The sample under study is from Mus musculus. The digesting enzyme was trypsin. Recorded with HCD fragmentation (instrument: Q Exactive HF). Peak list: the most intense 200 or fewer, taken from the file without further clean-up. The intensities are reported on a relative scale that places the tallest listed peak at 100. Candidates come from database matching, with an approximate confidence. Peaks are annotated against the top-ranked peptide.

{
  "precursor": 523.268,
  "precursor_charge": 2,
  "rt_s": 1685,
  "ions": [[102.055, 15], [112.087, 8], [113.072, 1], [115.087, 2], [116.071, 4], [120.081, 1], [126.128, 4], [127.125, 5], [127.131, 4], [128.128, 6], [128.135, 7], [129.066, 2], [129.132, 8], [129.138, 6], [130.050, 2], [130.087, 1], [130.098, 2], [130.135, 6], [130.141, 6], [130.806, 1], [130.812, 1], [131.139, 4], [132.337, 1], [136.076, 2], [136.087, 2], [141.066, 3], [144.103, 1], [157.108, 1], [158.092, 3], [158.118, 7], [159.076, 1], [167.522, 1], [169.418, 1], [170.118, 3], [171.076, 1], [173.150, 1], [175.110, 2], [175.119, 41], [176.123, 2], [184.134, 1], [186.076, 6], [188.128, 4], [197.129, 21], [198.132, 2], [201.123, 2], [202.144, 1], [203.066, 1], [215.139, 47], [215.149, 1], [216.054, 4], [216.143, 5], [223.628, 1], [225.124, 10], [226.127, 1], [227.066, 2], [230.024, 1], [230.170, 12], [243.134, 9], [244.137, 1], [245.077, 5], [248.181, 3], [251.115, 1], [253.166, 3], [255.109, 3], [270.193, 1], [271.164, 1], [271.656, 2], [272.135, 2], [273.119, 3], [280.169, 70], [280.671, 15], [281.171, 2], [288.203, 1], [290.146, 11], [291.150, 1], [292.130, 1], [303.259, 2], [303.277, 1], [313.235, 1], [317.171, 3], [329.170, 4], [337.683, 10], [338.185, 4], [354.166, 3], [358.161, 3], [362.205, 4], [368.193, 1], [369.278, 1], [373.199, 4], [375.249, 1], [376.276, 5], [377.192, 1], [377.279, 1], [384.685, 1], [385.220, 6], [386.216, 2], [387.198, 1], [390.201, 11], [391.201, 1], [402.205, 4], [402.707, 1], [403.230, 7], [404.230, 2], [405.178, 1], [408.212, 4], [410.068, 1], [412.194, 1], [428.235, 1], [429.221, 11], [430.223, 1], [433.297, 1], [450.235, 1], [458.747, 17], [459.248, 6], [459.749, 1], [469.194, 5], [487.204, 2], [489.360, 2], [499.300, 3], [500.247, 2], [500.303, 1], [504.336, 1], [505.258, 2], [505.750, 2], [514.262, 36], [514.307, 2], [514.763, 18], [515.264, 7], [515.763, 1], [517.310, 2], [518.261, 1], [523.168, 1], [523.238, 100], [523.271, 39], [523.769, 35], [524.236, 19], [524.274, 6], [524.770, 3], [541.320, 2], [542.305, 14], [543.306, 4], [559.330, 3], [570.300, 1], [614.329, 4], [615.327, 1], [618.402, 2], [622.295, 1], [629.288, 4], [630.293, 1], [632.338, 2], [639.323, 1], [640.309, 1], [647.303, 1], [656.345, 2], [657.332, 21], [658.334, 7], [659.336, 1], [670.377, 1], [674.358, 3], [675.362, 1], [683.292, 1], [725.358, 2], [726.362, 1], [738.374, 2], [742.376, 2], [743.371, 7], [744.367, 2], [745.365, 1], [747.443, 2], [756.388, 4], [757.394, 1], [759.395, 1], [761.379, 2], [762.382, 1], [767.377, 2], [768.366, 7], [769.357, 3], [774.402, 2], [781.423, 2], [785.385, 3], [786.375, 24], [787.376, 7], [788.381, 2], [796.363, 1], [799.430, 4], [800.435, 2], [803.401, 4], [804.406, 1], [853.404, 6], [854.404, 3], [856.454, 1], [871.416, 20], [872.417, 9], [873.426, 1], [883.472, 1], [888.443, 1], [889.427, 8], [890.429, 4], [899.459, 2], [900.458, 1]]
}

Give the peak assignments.
102.06 [a1], 112.09 [imm(R-NH3)], 126.13 [reporter ion], 127.13 [reporter ion], 127.13 [reporter ion], 128.13 [reporter ion], 128.14 [reporter ion], 129.13 [reporter ion], 129.14 [reporter ion], 130.14 [reporter ion], 130.14 [reporter ion], 131.14 [reporter ion], 157.11 [y1-H2O], 158.09 [y1-NH3], 175.12 [y1], 176.12 [y1 isotope], 215.14 [a2], 216.14 [a2 isotope], 225.12 [b2-H2O], 226.13 [b2-H2O isotope], 227.07 [internal ED-H2O], 243.13 [b2], 244.14 [b2 isotope], 245.08 [internal ED], 270.19 [internal LR], 271.16 [y4-H2O++], 271.66 [y4-NH3++], 272.14 [y2-H2O], 273.12 [y2-NH3], 280.17 [y4++], 280.67 [y4++ isotope], 281.17 [y4++ 2nd isotope], 290.15 [y2], 291.15 [y2 isotope], 329.17 [y5-NH3++], 337.68 [y5++], 338.19 [y5++ isotope], 354.17 [b3-H2O], 358.16 [internal LED], 385.22 [internal DLR], 402.21 [y6++], 402.71 [y6++ isotope], 428.24 [y3-H2O], 429.22 [y3-NH3], 430.22 [y3-NH3 isotope], 450.24 [y7-NH3++], 458.75 [y7++], 459.25 [y7++ isotope], 459.75 [y7++ 2nd isotope], 469.19 [b4-H2O], 487.20 [b4], 500.25 [internal DLRD], 514.26 [parent-H2O++], 514.76 [parent-H2O++ isotope], 515.26 [parent-H2O++ 2nd isotope], 515.76 [parent-H2O++ 3rd isotope], 523.27 [parent++], 523.77 [parent++ isotope], 524.27 [parent++ 2nd isotope], 541.32 [y4-H2O], 542.31 [y4-NH3], 543.31 [y4-NH3 isotope], 559.33 [y4], 656.35 [y5-H2O], 657.33 [y5-NH3], 658.33 [y5-NH3 isotope], 659.34 [y5-NH3 2nd isotope], 674.36 [y5], 675.36 [y5 isotope], 738.37 [b6-H2O], 756.39 [b6], 757.39 [b6 isotope], 785.39 [y6-H2O], 786.38 [y6-NH3], 787.38 [y6-NH3 isotope], 788.38 [y6-NH3 2nd isotope], 803.40 [y6], 804.41 [y6 isotope], 853.40 [b7-H2O], 854.40 [b7-H2O isotope], 871.42 [b7], 872.42 [b7 isotope], 873.43 [b7 2nd isotope], 899.46 [y7-NH3], 900.46 [y7-NH3 isotope]

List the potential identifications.
ELEDLRDR
Confidence: 0.99

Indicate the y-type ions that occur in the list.
y1, y2, y4, y5, y6 and y7.

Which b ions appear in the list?
b2, b4, b6 and b7.

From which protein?
Apolipoprotein A-IV (Apoa4, P06728), residues 105 to 112.